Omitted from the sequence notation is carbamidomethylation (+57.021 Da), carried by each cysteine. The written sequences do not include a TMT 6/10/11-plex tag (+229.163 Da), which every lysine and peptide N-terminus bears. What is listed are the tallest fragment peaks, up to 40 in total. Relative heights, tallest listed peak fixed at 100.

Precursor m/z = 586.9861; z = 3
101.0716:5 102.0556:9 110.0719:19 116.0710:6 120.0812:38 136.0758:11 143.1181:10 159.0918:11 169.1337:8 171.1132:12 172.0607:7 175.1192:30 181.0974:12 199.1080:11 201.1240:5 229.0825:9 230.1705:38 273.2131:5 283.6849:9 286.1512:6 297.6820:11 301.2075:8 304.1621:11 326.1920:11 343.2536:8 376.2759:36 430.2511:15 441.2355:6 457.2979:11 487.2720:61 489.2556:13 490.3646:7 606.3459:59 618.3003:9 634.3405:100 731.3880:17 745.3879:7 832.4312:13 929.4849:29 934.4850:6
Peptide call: AEGFPVPTIEWQR
P(correct): 99%
Calculated mass: 1757.9304 Da | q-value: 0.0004 | Protein match: Papilin (Papln, Q9EPX2) | Residues: 1067-1079 | Measured neutral mass: 1757.936 Da
Fragment annotation:
b4 634.3405
b3 487.2720
a4 606.3459
whole tag 230.1705
F immonium 120.0812
y1 175.1192
y7 929.4849
b5 731.3880
b2 430.2511
y3 489.2556
y6 832.4312
internal PT-H2O 181.0974
internal PT-CO 171.1132
internal PT 199.1080
W immonium 159.0918
E immonium 102.0556
y4 618.3003
b1 301.2075
y2-NH3 286.1512
internal PTIE 441.2355
a1 273.2131
Q immonium 101.0716

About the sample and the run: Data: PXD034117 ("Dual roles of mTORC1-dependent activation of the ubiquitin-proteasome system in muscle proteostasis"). Organism(s): Mus musculus. Conditions of this sample: material: skeletal muscle. Digestion enzyme: trypsin. Data acquired on Q Exactive HF.